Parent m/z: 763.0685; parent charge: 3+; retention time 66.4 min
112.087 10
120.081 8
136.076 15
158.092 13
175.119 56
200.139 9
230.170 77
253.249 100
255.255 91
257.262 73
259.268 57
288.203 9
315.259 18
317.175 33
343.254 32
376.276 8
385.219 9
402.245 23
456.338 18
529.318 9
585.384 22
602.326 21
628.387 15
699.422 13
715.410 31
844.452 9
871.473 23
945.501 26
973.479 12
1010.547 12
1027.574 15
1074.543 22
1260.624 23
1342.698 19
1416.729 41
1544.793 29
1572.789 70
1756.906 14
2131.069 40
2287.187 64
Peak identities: 175.119 is y1, 288.203 is y2, 402.245 is y3, 602.326 is y5, 715.410 is y6, 844.452 is y7, 945.501 is y8, 1074.543 is y9, 1260.624 is y10, 1416.729 is y11, 343.254 is b1, 456.338 is b2, 585.384 is b3, 699.422 is b4, 871.473 is b6, 1027.574 is b7, 1342.698 is b9, 1572.789 is b11, 1756.906 is b13, 158.092 is y1-17, 385.219 is y3-17, 1010.547 is b7-17, 315.259 is a1, 1544.793 is a11, 2287.187 is precursor, 112.087 is R-17 immonium, 230.170 is intact tag
Putative peptide: (+229.16)-LLENGDRWETEIAENLR
Confidence: 0.99
Modifications: a TMT 6/10/11-plex tag on the N-terminus
Elemental formula: C96[13C]4H160N27[15N]O33
Calculated monoisotopic mass: 2286.1807 Da
Explained intensity: 60%
Bond coverage: 15 of 16
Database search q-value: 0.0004
Protein: 4Fe-4S ferredoxin-type domain-containing protein (KIW84_046175, A0A9D5AST5)
Position in protein: 200-216
Taxon: Pisum sativum
Order taken from the database: G5-D6

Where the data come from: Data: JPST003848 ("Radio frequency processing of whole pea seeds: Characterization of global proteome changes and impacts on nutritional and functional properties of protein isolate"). The sample was taken from Lathyrus oleraceus subsp. oleraceus. Conditions of this sample: material: seed protein isolate. The digestion used trypsin. Instrument = Q Exactive.